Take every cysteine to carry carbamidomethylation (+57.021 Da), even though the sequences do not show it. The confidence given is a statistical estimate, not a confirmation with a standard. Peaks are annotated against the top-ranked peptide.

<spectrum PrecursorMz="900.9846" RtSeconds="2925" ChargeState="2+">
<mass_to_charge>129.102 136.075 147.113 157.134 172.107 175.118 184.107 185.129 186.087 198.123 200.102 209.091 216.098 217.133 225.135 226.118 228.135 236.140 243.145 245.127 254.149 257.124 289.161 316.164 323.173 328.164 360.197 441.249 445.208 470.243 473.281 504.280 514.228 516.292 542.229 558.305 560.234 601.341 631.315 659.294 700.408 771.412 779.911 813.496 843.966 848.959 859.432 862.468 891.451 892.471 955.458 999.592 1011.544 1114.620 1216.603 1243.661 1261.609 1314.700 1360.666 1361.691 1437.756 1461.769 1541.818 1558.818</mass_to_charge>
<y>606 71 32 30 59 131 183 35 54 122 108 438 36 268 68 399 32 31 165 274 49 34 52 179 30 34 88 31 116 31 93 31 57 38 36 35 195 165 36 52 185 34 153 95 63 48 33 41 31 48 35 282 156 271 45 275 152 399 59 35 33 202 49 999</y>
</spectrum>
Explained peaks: 157.134 is internal-LA-CO, 175.118 is y1, 185.129 is internal-LA, 186.087 is internal-AN, 217.133 is internal-PF-CO, 225.135 is b2-H2O, 226.118 is b2-NH3, 228.135 is internal-VQ, 243.145 is b2, 245.127 is internal-PF, 289.161 is y2, 316.164 is internal-PFA, 323.173 is b3-NH3, 360.197 is y3, 445.208 is internal-PFAE, 470.243 is b4-NH3, 473.281 is y4, 558.305 is b5, 560.234 is internal-PFAED, 601.341 is y5, 700.408 is y6, 779.911 is y14++, 813.496 is y7, 843.966 is y15++, 892.471 is p-NH3++, 999.592 is y9, 1114.620 is y10, 1243.661 is y11, 1314.700 is y12, 1461.769 is y13, 1558.818 is y14
Peptide candidates: {"NKPFAEDVSLVQLANR": "99%"}
PTMs: none
Intensity explained: 66%
Cleavages seen: 14 of 15
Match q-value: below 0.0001
From protein: ATP-dependent zinc metalloprotease FtsH (ftsH, A0A6B9XNC3)
Neutral mass: 1799.955 Da

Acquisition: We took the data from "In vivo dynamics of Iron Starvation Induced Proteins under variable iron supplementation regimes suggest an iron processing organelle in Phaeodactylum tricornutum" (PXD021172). The biological material was derived from Phaeodactylum tricornutum. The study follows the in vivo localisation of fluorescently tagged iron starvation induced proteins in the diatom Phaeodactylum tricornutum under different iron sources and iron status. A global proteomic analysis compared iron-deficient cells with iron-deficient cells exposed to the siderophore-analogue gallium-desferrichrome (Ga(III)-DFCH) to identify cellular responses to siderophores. Recorded for this sample: material: cells. enzyme=trypsin. Mass spectrometer: Q Exactive Plus.